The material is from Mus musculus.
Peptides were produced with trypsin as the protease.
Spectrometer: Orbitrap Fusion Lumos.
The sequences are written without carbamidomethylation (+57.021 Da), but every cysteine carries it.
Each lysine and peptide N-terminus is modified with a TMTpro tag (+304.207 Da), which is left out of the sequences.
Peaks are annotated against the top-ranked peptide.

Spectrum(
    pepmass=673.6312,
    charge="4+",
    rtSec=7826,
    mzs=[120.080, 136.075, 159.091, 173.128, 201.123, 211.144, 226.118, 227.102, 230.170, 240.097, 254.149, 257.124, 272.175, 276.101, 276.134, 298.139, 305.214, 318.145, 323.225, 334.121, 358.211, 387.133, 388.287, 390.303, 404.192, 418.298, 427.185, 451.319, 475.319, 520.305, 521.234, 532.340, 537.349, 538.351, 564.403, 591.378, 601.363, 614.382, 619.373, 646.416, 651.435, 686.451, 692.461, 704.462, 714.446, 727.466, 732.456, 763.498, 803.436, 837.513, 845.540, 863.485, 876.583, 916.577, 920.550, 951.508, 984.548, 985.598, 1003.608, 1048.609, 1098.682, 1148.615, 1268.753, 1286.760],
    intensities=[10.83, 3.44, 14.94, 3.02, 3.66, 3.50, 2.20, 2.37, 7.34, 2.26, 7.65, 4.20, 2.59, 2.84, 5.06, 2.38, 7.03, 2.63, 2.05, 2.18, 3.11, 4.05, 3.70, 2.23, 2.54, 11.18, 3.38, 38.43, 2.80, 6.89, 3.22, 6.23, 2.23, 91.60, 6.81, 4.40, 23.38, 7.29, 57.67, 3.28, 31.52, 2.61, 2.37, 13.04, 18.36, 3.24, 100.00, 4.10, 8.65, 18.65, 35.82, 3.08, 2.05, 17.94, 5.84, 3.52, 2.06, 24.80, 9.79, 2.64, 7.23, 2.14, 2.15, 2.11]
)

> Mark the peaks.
{"y1+": 451.319, "y2+": 538.351, "y3+": 651.435, "y4+": 837.513, "y5+": 984.548, "b1+": 418.298, "b2+": 475.319, "b3+": 532.340, "b4+": 619.373, "b5+": 732.456, "b6+": 845.540, "b7+": 916.577, "b8+": 1003.608, "y5-CH4SO+": 920.550, "y6-CH4SO+": 1048.609, "b4-H2O+": 601.363, "b5-H2O+": 714.446, "b8-H2O+": 985.598, "b9-H2O+": 1098.682, "b11-H2O+": 1286.760, "a1+": 390.303, "a4+": 591.378, "a5+": 704.462, "int SI-CO": 173.128, "int SI": 201.123, "int QQ": 257.124, "int QM(+15.99)": 276.101, "int FQ": 276.134, "int M(+15.99)W": 334.121, "int FQQ": 404.192, "Imm-F": 120.080, "Imm-W": 159.091, "cleaved tag": 305.214}

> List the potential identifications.
- IGGSILASLSTFQQM(+15.99)WISK, 0.99

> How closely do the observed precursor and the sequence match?
The expected m/z is 673.6313, making the error -0.2 ppm.